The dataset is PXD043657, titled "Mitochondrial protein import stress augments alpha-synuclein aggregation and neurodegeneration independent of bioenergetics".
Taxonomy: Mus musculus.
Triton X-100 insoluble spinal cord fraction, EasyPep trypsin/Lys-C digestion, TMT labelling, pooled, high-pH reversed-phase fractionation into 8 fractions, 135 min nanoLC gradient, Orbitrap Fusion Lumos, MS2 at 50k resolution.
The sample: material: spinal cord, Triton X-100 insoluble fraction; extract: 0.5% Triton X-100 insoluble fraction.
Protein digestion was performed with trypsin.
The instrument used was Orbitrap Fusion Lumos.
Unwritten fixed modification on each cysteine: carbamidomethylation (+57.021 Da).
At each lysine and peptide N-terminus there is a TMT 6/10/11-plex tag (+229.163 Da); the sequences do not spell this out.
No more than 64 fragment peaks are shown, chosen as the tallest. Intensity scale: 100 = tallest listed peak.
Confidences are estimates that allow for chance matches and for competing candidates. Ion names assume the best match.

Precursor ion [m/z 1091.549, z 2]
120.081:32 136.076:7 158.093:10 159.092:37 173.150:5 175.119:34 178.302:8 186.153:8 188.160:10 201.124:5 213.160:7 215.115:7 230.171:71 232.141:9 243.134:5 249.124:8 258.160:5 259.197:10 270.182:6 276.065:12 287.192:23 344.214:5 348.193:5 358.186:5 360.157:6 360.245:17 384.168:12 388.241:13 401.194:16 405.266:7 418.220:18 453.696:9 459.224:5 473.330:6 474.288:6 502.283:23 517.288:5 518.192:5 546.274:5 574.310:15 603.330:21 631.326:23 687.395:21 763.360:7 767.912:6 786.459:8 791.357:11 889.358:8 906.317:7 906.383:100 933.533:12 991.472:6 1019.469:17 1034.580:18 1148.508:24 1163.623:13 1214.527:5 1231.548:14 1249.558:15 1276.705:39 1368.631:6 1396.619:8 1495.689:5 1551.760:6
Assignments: {"175.119": "y1", "232.141": "y2", "418.220": "y3", "517.288": "y4", "574.310": "y5", "687.395": "y6", "786.459": "y7", "933.533": "y8", "1034.580": "y9", "1163.623": "y10", "1276.705": "y11", "1551.760": "y13", "287.192": "b1", "388.241": "b2", "502.283": "b3", "631.326": "b4", "791.357": "b5", "906.383": "b6", "1019.469": "b7", "1148.508": "b8", "1249.558": "b9", "1396.619": "b10", "1495.689": "b11", "158.093": "y1-NH3", "215.115": "y2-NH3", "401.194": "y3-NH3", "889.358": "b6-NH3", "1231.548": "b9-H2O", "259.197": "a1", "360.245": "a2", "474.288": "a3", "603.330": "a4", "763.360": "a5", "991.472": "a7", "1368.631": "a10", "213.160": "int. VL", "243.134": "int. IE", "249.124": "int. TF", "270.182": "int. VLG", "276.065": "int. CD", "348.193": "int. TFV", "518.192": "int. ECDI", "120.081": "immonium F", "159.092": "immonium W", "230.171": "whole tag"}
Proposed peptide: GTNECDIETFVLGVWGR [0.99]
Mods: only the fixed ones | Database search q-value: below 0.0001 | Source protein: Tubulointerstitial nephritis antigen-like (Tinagl1, Q99JR5) | Location: 441-457 | Precursor neutral mass: 2181.083 Da | Residues whose order the peaks leave open: none